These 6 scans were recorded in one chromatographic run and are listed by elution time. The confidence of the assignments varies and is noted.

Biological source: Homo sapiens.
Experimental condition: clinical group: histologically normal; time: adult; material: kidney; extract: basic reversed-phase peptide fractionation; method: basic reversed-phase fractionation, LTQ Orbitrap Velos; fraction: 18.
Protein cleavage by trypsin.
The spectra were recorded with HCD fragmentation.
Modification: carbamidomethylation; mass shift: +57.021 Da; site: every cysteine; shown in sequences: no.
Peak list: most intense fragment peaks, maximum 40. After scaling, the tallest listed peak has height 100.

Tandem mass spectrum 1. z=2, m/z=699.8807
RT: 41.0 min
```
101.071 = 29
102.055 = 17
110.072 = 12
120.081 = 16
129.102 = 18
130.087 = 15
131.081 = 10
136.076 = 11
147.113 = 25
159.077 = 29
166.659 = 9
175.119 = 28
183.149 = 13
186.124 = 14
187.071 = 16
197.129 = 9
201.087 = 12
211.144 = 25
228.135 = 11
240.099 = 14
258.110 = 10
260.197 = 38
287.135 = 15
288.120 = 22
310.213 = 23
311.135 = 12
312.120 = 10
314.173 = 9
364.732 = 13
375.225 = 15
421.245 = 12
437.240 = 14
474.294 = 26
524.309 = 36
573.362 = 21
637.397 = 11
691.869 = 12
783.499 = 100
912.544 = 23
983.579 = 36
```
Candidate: TGQ[Deamidated]QAEPLVVDLK [likely]; alternatively TGQQ[Deamidated]AEPLVVDLK [long shot]
Positional isomers that this scan does not fully resolve.
Annotated peaks, taking the likeliest candidate: 147.113 is y1, 260.197 is y2, 375.225 is y3, 474.294 is y4, 573.362 is y5, 783.499 is y7, 912.544 is y8, 983.579 is y9, 159.077 is b2, 288.120 is b3, 129.102 is y1-H2O, 130.087 is y1-NH3, 131.081 is a2, 183.149 is int(PL-CO), 187.071 is int(GQ[Deamidated]), 201.087 is int(AE), 211.144 is int(PL), 258.110 is int(Q[Deamidated]Q), 310.213 is int(PLV), 314.173 is int(VVD), 524.309 is int(PLVVD), 637.397 is int(PLVVDL), 101.071 is imm. Q, 102.055 is imm. E

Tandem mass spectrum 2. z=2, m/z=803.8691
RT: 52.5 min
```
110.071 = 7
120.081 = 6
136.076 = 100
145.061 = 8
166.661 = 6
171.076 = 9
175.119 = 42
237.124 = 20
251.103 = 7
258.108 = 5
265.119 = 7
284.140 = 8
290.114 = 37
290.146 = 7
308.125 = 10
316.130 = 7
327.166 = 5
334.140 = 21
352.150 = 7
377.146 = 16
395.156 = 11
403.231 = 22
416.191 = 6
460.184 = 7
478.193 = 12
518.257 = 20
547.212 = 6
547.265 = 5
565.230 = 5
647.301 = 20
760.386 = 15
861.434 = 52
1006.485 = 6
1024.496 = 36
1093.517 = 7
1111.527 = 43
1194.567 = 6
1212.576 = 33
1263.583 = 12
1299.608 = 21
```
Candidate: [Carbamyl]-TYSTSYTLEDLDR [near certain]
Annotated peaks: 175.119 is y1, 290.146 is y2, 403.231 is y3, 518.257 is y4, 647.301 is y5, 760.386 is y6, 861.434 is y7, 1024.496 is y8, 1111.527 is y9, 1212.576 is y10, 1299.608 is y11, 145.061 is b1, 308.125 is b2, 395.156 is b3, 1006.485 is y8-H2O, 1093.517 is y9-H2O, 547.265 is y9-H2O++, 1194.567 is y10-H2O, 290.114 is b2-H2O, 377.146 is b3-H2O, 478.193 is b4-H2O, 565.230 is b5-H2O, 237.124 is int(YT-CO), 251.103 is int(YS), 265.119 is int(YT), 334.140 is int(YST-H2O), 352.150 is int(YST), 136.076 is imm. Y

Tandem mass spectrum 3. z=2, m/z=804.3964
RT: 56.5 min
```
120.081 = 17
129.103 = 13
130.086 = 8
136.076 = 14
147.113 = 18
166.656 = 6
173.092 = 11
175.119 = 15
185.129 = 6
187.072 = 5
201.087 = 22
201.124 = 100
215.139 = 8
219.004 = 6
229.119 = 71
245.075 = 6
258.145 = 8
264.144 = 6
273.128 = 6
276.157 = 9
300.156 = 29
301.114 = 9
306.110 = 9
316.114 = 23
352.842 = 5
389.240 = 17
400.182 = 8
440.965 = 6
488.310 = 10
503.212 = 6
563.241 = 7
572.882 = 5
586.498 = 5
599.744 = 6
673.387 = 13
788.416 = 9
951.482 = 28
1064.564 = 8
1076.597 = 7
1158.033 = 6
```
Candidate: DLAEDLYDGQVLQ[Deamidated]K [near certain]
Annotated peaks: 147.113 is y1, 276.157 is y2, 389.240 is y3, 488.310 is y4, 673.387 is y6, 788.416 is y7, 951.482 is y8, 1064.564 is y9, 229.119 is b2, 300.156 is b3, 129.103 is y1-H2O, 130.086 is y1-NH3, 258.145 is y2-H2O, 201.124 is a2, 173.092 is int(AE-CO), 185.129 is int(LA), 201.087 is int(AE), 245.075 is int(ED), 301.114 is int(DGQ), 316.114 is int(AED), 400.182 is int(DGQV), 136.076 is imm. Y

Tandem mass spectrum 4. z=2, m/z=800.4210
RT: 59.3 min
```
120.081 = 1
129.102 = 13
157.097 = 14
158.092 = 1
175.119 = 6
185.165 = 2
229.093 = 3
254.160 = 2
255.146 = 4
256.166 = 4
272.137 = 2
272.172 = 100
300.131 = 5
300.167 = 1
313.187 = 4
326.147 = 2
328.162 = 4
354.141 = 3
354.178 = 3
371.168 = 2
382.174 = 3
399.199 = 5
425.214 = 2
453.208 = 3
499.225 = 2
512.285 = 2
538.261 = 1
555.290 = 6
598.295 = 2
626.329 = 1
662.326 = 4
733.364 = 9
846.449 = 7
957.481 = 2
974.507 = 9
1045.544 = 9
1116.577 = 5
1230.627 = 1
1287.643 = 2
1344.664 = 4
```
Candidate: [Carbamyl]-IVGGNAAQLAQFDPR [near certain]
Annotated peaks: 175.119 is y1, 272.172 is y2, 662.326 is y5, 733.364 is y6, 846.449 is y7, 974.507 is y8, 1045.544 is y9, 1116.577 is y10, 1230.627 is y11, 1287.643 is y12, 1344.664 is y13, 157.097 is b1, 256.166 is b2, 313.187 is b3, 555.290 is b6, 626.329 is b7, 158.092 is y1-NH3, 254.160 is y2-H2O, 255.146 is y2-NH3, 957.481 is y8-NH3, 538.261 is b6-NH3, 129.102 is a1, 229.093 is int(GGN), 300.131 is int(GGNA), 328.162 is int(VGGN), 120.081 is imm. F

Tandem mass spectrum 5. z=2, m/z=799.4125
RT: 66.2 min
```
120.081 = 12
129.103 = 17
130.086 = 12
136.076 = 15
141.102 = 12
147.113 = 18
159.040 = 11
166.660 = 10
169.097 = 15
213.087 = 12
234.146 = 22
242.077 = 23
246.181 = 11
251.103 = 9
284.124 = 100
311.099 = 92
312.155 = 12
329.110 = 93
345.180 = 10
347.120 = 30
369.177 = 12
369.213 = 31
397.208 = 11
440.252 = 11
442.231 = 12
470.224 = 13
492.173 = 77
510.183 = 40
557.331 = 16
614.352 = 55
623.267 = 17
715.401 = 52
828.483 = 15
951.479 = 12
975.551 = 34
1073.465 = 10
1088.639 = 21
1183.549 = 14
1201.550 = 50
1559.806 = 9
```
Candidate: [Carbamyl]-DTSYLFITGPDVVK [near certain]
Annotated peaks: 147.113 is y1, 246.181 is y2, 557.331 is y5, 614.352 is y6, 715.401 is y7, 828.483 is y8, 975.551 is y9, 1088.639 is y10, 159.040 is b1, 347.120 is b3, 510.183 is b4, 623.267 is b5, 129.103 is y1-H2O, 130.086 is y1-NH3, 242.077 is b2-H2O, 329.110 is b3-H2O, 492.173 is b4-H2O, 213.087 is int(PD), 251.103 is int(SY), 312.155 is int(PDV), 369.177 is int(GPDV), 369.213 is int(ITGP), 120.081 is imm. F, 136.076 is imm. Y

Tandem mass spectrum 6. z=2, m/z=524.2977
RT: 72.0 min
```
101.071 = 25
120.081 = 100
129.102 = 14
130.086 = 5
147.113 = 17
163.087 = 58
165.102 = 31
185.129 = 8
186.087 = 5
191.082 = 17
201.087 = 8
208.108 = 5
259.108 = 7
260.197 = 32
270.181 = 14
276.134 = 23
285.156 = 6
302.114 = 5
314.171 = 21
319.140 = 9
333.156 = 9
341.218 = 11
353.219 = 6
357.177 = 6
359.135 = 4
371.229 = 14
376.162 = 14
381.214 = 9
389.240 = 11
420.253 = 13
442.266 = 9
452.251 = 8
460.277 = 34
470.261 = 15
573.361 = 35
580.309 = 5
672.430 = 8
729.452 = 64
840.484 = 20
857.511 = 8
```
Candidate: [Carbamyl]-FQGVIAELK [near certain]
Annotated peaks: 147.113 is y1, 260.197 is y2, 389.240 is y3, 460.277 is y4, 573.361 is y5, 672.430 is y6, 729.452 is y7, 857.511 is y8, 191.082 is b1, 319.140 is b2, 376.162 is b3, 129.102 is y1-H2O, 130.086 is y1-NH3, 371.229 is y3-H2O, 442.266 is y4-H2O, 840.484 is y8-NH3, 420.253 is y8-H2O++, 302.114 is b2-NH3, 359.135 is b3-NH3, 163.087 is a1, 185.129 is int(IA), 186.087 is int(QG), 201.087 is int(AE), 270.181 is int(GVI), 285.156 is int(QGV), 314.171 is int(IAE), 341.218 is int(GVIA), 101.071 is imm. Q, 120.081 is imm. F